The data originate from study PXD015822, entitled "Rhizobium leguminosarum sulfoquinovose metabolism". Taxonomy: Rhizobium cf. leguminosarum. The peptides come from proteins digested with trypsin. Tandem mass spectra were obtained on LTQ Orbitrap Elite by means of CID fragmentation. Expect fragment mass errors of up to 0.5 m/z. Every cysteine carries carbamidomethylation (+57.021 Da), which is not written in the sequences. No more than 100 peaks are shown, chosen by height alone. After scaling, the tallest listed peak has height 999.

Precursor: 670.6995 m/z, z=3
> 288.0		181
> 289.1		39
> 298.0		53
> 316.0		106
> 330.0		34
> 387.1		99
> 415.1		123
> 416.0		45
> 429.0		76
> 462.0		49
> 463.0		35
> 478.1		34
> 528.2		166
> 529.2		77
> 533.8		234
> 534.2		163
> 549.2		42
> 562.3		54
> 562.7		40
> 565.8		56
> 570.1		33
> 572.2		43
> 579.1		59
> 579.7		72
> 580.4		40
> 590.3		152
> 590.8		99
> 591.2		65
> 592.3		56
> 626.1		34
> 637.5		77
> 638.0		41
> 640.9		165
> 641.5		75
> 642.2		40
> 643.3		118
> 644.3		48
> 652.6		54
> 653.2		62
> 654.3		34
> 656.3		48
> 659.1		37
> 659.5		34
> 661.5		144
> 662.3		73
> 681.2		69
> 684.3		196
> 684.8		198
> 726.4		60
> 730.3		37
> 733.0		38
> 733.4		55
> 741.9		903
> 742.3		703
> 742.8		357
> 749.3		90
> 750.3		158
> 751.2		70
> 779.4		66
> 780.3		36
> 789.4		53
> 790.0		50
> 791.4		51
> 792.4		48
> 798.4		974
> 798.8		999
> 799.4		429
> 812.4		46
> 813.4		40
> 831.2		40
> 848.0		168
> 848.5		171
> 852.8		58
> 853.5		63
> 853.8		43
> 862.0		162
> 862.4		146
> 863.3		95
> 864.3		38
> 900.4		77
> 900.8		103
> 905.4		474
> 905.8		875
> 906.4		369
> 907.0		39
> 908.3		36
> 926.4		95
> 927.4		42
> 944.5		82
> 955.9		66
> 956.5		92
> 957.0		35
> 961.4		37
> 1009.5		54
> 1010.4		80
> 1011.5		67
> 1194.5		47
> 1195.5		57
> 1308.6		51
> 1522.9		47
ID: VTDVIDSTLPAERPLDIR
How sure: almost certain, 99%
Chemical formula: C87H148N24O30
Theoretical neutral mass: 2009.0793 Da
Mass error: -1.3 ppm
Share of listed intensity explained: 40%
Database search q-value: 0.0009
Neutral mass: 2009.077 Da
Order not shown by the fragments: P10-D16, I17-R18
Fragment ions:
533.8 y9²⁺
590.3 y10²⁺
640.9 y11²⁺
684.8 y12²⁺
741.9 y13²⁺
798.8 y14²⁺
848.0 y15²⁺
905.8 y16²⁺
955.9 y17²⁺
316.0 b3
415.1 b4
528.2 b5
643.3 b6
730.3 b7
831.2 b8
944.5 b9
862.0 b16²⁺
926.4 b9-H2O
387.1 a4
288.0 y2 or a3
416.0 b4 M+1
529.2 b5 M+1
644.3 b6 M+1
927.4 b9-H2O M+1